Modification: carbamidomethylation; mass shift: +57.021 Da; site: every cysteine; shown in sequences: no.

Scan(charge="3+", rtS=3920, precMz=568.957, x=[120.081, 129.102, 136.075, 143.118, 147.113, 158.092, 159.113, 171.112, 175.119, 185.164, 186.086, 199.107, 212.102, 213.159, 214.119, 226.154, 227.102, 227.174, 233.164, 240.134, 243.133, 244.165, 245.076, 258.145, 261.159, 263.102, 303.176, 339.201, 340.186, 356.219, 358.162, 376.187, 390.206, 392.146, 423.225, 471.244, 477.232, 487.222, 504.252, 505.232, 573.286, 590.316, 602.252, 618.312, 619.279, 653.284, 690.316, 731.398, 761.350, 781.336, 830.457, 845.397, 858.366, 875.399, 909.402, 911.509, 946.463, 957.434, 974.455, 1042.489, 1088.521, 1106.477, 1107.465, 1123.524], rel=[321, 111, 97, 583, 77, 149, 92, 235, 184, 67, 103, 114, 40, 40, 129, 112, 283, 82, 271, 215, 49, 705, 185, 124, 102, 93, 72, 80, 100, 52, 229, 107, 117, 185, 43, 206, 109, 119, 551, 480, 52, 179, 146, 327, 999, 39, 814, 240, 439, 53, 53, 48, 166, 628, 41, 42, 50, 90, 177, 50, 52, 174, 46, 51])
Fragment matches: 175.12 is y1 +R, 303.18 is y2 +Q, 390.21 is y3 +S, 504.25 is y4 +N, 619.28 is y5 +D, 690.32 is y6 +A, 761.35 is y7 +A, 875.40 is y8 +N, 974.46 is y9 +V, 261.16 is b2 +IF, 376.19 is b3 +D, 505.23 is b4 +E, 618.31 is b5 +I, 731.40 is b6 +L, 830.46 is b7 +V, 158.09 is y1-NH3, 602.25 is y5-NH3, 858.37 is y8-NH3, 957.43 is y9-NH3, 487.22 is b4-H2O, 233.16 is a2, 477.23 is a4, 590.32 is a5, 185.16 is int. LV-CO, 186.09 is int. NA, 213.16 is int. LV, 214.12 is int. VN, 227.17 is int. IL, 243.13 is int. EI, 245.08 is int. DE, 263.10 is int. FD, 356.22 is int. EIL, 358.16 is int. DEI, 392.15 is int. FDE, 471.24 is int. DEIL, 120.08 is imm(F)
Best match: IFDEILVNAADNSQR, probability 99%
Mods: none | Matched intensity: 69% | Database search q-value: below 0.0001

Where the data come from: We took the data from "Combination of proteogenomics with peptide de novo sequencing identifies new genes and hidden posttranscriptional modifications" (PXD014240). Species of origin: Sordaria macrospora. Recorded for this sample: strain: R19027 (wild type); genotype: wild type; genome: PRJNA391581; material: mycelium; time: 7 days; medium: BMM liquid medium; method: trypsin digestion, pH 8. enzyme=trypsin.